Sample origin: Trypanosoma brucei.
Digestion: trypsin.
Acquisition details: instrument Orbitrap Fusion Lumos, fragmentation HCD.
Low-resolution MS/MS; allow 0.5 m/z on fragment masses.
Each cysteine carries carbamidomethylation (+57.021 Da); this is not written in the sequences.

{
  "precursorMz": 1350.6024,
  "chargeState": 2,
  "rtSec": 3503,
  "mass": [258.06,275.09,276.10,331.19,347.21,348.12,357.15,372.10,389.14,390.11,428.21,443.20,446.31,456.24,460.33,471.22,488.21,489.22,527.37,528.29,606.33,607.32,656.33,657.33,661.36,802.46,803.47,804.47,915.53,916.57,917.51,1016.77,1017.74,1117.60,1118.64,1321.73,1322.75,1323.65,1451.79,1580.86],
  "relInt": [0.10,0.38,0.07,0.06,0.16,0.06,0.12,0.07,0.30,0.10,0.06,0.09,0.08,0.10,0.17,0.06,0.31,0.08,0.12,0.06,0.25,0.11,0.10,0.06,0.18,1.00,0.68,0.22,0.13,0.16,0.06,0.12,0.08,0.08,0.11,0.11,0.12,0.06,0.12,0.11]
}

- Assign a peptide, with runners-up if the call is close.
  NCNVAGDNFEEEGFTTLPVCVAEK
Confidence: 99%

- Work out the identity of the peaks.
  y7 at 802.46; b2 at 275.09; b4 at 488.21; b3 at 389.14; y5 at 606.33; y12(2+) at 661.36; a4 at 460.33; y3 at 347.21; y8 at 915.53; y9 at 1016.77; y5+i at 607.32; y12 at 1321.73; b2-17 at 258.06; b3+i at 390.11; y4 at 446.31; y9+i at 1017.74; y10 at 1117.60; b4+i at 489.22; b3-17 at 372.10; b4-17 at 471.22; y4-18 at 428.21

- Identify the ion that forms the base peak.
  m/z 802.46, ion y7, the last 7 residues (PVCVAEK), charge 1+.

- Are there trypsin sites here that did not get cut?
  None were missed.